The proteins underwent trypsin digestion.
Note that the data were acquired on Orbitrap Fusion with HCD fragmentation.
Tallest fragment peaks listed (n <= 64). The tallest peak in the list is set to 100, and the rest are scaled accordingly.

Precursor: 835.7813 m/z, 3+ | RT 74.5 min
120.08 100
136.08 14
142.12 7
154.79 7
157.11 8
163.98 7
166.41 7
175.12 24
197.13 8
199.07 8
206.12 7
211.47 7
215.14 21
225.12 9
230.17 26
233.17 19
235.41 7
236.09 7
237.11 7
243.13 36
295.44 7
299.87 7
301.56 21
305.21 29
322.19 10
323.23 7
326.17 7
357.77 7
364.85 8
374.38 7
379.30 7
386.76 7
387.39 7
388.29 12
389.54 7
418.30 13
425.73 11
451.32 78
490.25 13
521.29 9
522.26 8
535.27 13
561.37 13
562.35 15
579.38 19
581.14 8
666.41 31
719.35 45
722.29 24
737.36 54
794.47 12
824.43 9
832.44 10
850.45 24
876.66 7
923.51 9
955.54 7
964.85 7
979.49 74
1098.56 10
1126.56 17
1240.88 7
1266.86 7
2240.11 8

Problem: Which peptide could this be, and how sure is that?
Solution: (+304.21)-DDTTIEFLELTEQSQK(+304.21)
Confidence: 99%
Close rivals: none close

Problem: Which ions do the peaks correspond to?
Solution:
F immonium	120.08
internal TI-H2O	197.13
internal TI	215.14
internal IE-H2O	225.12
internal IE	243.13
cleaved tag	305.21
y1	451.32
b2	535.27
y2-H2O	561.37
y2-NH3	562.35
y2	579.38
y3	666.41
b4-H2O	719.35
b4	737.36
y4	794.47
b5-H2O	832.44
b5	850.45
y5	923.51
b6	979.49
a7	1098.56
b7	1126.56